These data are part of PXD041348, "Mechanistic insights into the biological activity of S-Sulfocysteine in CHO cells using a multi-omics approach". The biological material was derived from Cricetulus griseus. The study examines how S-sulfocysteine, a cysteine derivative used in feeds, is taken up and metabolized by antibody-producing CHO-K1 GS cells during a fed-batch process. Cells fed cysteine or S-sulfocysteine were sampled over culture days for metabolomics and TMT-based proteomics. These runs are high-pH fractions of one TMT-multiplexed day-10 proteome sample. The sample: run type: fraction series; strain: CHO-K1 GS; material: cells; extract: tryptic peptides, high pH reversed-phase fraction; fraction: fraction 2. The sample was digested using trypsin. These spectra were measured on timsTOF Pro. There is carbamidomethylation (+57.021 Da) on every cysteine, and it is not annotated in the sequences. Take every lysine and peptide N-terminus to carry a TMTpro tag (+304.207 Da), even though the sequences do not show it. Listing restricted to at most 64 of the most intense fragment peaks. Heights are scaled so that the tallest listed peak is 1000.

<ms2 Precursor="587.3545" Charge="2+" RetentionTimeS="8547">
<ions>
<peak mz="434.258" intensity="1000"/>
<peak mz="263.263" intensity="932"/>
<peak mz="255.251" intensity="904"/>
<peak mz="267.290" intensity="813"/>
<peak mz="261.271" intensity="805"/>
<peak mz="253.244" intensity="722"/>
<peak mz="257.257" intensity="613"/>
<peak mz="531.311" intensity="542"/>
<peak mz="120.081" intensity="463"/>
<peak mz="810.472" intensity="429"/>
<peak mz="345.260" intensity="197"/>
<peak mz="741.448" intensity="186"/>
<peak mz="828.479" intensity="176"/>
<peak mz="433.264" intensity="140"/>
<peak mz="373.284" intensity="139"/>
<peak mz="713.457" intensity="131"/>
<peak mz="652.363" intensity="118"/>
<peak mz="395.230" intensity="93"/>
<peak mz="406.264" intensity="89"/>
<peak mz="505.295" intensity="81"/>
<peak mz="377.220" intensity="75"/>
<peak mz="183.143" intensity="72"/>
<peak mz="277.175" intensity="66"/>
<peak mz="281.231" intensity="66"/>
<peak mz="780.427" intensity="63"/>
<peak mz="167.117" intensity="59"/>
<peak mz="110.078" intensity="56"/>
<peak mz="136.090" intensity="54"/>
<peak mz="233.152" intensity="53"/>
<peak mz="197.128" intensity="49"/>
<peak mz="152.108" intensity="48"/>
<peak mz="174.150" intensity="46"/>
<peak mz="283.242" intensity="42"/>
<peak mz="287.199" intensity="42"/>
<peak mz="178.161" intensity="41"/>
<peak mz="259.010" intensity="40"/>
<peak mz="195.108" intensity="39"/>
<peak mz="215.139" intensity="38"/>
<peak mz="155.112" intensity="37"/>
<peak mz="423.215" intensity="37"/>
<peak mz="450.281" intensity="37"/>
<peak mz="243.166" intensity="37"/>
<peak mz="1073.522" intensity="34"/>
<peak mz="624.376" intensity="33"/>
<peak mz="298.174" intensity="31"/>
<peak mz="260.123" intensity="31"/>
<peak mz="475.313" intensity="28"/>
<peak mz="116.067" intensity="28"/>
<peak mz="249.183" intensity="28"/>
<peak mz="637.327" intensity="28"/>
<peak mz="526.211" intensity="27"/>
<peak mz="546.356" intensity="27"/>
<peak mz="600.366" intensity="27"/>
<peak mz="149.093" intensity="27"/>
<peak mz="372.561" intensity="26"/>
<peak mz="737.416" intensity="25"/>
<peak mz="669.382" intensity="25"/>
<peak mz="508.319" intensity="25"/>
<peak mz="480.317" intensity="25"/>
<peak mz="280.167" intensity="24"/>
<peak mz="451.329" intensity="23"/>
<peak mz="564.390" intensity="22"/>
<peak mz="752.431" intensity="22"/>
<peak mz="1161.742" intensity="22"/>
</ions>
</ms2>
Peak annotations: 233.152 = y2 +TI, 433.264 = y4 +SL, 546.356 = y5 +L, 434.258 = b1 +E, 531.311 = b2 +P, 741.448 = b4 +PL, 828.479 = b5 +S, 215.139 = y2-H2O, 810.472 = b5-H2O, 406.264 = a1, 600.366 = a3, 713.457 = a4, 395.230 = internal-PPLS
Putative IDs:
1. EPPLSLTI [very strong]
PTMs: only the fixed ones; Bond coverage: 6 of 7; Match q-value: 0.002; Neutral mass: 1172.694 Da; Specificity: one end was not made by the enzyme; Order taken from the database: T7-I8